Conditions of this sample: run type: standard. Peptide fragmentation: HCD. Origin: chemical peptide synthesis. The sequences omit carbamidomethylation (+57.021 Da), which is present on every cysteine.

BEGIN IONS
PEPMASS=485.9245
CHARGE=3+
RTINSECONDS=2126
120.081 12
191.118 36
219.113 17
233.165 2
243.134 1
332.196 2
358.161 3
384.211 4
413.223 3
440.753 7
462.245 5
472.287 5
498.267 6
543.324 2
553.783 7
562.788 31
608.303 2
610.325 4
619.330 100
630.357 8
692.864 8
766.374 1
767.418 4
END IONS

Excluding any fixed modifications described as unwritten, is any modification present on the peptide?
No, none to report.

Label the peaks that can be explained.
619.330 -> y11++; 191.118 -> a2; 562.788 -> y10++; 219.113 -> b2; 120.081 -> immonium F; 692.864 -> y12++; 630.357 -> y6; 553.783 -> y10-H2O++; 440.753 -> y8++; 498.267 -> y9++; 472.287 -> y4; 462.245 -> y12+++; 384.211 -> y7++; 767.418 -> y7; 610.325 -> y11-H2O++; 413.223 -> y11+++; 358.161 -> int IED; 543.324 -> y5; 332.196 -> b3; 243.134 -> int IE

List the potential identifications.
AFIEDIHSAPSLR [99%]